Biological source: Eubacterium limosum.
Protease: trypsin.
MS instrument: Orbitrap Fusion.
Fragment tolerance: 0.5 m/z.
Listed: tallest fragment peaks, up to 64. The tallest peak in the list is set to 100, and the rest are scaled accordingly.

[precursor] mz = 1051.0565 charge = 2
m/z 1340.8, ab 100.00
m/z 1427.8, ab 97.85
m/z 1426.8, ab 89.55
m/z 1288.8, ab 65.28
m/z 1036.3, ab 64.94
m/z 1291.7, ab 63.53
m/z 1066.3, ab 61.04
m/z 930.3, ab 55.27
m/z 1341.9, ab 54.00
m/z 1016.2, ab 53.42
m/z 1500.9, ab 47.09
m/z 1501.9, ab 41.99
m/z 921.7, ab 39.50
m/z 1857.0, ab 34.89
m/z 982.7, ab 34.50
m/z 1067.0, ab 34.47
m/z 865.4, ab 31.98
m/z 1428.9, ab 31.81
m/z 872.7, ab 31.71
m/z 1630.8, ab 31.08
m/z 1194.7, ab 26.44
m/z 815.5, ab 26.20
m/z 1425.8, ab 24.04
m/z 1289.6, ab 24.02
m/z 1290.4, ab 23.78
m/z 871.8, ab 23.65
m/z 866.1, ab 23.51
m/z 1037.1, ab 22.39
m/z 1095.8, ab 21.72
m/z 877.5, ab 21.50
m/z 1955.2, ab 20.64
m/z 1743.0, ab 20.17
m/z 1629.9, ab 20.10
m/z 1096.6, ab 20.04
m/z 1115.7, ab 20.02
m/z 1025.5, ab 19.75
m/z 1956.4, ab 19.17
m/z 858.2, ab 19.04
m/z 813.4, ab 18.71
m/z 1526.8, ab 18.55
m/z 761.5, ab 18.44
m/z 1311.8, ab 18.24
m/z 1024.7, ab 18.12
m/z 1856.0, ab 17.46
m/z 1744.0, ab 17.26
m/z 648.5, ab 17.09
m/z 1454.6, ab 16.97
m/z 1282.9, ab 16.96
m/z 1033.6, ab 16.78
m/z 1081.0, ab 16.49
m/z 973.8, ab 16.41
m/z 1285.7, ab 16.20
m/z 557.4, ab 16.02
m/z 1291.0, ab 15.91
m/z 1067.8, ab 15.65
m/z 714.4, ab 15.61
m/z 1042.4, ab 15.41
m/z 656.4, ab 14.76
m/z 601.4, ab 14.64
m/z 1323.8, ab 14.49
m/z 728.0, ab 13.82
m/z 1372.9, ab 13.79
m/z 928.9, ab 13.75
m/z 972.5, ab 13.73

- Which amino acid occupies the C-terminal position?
  Lysine, i.e. K.

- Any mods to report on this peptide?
  No modification to report.

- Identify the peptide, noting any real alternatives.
  LEEFELPEIREDEILVK (0.99)

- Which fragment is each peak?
  y11 at 1340.8 | y15++ at 930.3 | y11 isotope at 1341.9 | b12 at 1500.9 | b12 isotope at 1501.9 | y14++ at 865.4 | b13++ at 815.5 | b16 at 1955.2 | b14 at 1743.0 | b13 at 1629.9 | b16 isotope at 1956.4 | b7 at 858.2 | b6 at 761.5 | b15 at 1856.0 | b14 isotope at 1744.0 | b5 at 648.5 | precursor-H2O++ at 1042.4 | y5 at 601.4 | y11-NH3 at 1323.8